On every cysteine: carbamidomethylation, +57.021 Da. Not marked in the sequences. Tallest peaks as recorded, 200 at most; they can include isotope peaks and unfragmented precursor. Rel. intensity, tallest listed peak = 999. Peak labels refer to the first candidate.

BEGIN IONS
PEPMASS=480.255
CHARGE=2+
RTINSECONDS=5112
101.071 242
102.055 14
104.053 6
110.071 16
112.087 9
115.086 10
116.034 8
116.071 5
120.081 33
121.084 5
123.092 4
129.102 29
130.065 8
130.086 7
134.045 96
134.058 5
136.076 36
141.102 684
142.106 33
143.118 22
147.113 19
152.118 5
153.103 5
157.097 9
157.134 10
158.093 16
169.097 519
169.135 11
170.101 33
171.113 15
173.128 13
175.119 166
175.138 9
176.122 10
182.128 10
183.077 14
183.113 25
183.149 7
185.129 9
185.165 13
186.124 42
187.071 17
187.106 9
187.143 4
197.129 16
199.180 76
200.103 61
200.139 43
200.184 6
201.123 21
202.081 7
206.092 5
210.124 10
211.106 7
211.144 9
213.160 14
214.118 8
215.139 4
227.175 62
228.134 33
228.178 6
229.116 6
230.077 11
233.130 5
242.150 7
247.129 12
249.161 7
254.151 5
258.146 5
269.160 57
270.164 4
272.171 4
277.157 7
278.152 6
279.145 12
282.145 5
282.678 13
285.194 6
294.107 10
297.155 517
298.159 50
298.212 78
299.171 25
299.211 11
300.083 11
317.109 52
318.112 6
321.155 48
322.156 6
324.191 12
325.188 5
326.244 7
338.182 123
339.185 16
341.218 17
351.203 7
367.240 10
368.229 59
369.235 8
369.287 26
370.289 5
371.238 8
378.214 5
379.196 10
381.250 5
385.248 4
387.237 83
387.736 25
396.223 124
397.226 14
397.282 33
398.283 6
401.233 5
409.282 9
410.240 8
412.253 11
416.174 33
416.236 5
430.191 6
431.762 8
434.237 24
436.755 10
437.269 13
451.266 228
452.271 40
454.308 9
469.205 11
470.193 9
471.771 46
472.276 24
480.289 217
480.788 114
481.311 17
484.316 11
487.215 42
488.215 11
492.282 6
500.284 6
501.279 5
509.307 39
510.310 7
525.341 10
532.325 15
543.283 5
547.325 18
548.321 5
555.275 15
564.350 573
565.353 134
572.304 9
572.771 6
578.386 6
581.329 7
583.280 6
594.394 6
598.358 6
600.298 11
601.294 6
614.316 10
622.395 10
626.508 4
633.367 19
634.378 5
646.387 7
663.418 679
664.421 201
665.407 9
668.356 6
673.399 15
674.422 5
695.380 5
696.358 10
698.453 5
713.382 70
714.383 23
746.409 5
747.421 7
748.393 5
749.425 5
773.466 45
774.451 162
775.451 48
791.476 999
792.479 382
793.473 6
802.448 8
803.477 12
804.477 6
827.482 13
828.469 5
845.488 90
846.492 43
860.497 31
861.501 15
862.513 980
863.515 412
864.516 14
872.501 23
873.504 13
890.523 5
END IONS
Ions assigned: 116.034 y(1)-18; 134.045 y(1); 199.180 a(2); 200.184 a(2) 13C; 227.175 b(2); 228.178 b(2) 13C; 229.116 y(2)-18; 247.129 y(2); 298.212 b(3); 369.287 a(4); 370.289 a(4) 13C; 397.282 b(4); 398.283 b(4) 13C; 484.316 b(5); 581.329 b(6)-17; 598.358 b(6); 696.358 b(7)-17; 713.382 b(7); 714.383 b(7) 13C
Match: LIAVSNDID
Estimated probability: 90%
Could also be: none
Modified residues: none; Cleavages seen: 7 of 8; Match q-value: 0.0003; Observed mass: 958.495 Da; Stretches of unproven order: none
Probable co-eluting peptide: VGGITPFLR/2 at m/z 480.29, with 157.097 b(2); 175.119 y(1); 214.118 b(3); 532.325 y(4); 633.367 y(5); 803.477 y(7); 860.497 y(8)

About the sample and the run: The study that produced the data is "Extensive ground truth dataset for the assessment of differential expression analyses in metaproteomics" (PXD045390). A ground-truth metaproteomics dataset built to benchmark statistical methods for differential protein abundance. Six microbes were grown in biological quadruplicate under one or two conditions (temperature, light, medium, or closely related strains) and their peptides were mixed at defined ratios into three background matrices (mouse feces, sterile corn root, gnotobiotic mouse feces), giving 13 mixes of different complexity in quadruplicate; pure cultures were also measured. Protease for the digest: trypsin. Acquired on Orbitrap Exploris 480 with HCD.